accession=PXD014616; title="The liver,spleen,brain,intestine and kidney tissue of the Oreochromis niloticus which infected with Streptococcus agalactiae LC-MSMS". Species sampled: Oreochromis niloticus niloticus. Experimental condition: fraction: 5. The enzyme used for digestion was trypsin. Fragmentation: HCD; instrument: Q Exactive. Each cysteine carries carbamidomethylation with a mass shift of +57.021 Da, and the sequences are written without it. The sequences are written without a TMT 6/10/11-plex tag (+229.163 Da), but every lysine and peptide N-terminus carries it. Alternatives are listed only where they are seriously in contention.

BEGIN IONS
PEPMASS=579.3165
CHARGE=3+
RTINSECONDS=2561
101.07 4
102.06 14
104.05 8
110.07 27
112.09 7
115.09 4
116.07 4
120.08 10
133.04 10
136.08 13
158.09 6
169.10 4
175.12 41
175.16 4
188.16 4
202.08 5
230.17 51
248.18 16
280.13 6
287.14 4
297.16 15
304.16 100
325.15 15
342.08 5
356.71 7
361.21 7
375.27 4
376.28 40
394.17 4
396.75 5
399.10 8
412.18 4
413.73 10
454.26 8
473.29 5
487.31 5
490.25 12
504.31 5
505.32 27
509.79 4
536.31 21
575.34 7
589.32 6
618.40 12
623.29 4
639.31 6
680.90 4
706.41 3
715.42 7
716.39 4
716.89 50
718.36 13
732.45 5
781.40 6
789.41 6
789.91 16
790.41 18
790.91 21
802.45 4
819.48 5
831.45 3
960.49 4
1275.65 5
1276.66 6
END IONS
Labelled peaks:
immonium E 102.06
immonium M 104.05
immonium R-17 112.09
y1-17 158.09
y1 175.12
intact tag 230.17
y2-17 287.14
y2 304.16
b1 361.21
b2 490.25
y6^2+ 509.79
b3 589.32
int LEKD 715.42
b8^2+ 716.89
b4 718.36
b5 831.45
b6 960.49
Peptide: MEVELEKDER
Probability: 99%
Explained intensity: 44%
Backbone bonds with an ion: 8 of 9
Source protein: non-specific protein-tyrosine kinase (PTK2B, A0A669EUF7)
Protein positions: 666-675
Stretches of unproven order: K7-D8